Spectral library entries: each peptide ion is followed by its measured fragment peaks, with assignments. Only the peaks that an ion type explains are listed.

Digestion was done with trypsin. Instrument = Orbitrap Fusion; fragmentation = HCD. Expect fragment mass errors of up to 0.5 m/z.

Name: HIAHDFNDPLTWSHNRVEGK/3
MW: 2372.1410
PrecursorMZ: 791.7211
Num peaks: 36
129.06 18 y1-H2O+
147.17 10 y1+
159.03 11 imm(W)
204.13 12 y2+
223.15 84 a2+
251.11 57 b2+
304.21 25 b3-H2O+
322.16 16 b3+
418.24 12 b7++
420.35 10 y7++
476.20 14 b8++
524.34 24 b9++
574.31 12 b5+
580.98 10 b10++
622.39 19 b11-H2O++
712.45 75 y12++
785.90 32 precursor-H2O+++
839.38 15 y7+
840.57 8 y7+ isotope
900.67 17 y15++
926.41 27 y8+
927.49 14 y8+ isotope
950.32 56 b8+
951.31 23 b8+ isotope
958.10 28 y16++
1026.66 35 y17++
1062.17 100 y18++
1085.72 17 b18++
1112.47 21 y9+
1113.45 14 y9+ isotope
1118.62 12 y19++
1160.49 8 b10+
1213.56 17 y10+
1214.61 10 y10+ isotope
1423.68 24 y12+
1424.68 12 y12+ isotope
Match confidence: high

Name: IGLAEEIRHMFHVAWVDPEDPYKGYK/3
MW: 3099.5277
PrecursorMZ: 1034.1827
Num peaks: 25
129.12 37 y1-H2O+
136.09 20 imm(Y)
147.12 17 y1+
159.13 20 imm(W)
171.07 21 b2+
367.17 18 y3+
718.13 76 b12++
755.33 61 y6+
767.55 65 b13++
803.10 79 b14++
882.25 32 b8+
945.80 36 b16++
976.45 20 y16++
1003.30 100 b17++
1096.46 72 y9+
1150.43 25 b10+
1151.53 20 b10+ isotope
1173.85 37 b20++
1211.70 25 y10+
1212.59 22 y10+ isotope
1310.73 20 y11+
1373.70 18 y22++
1496.66 15 y12+
1567.65 21 y13+
1568.64 13 y13+ isotope
Match confidence: high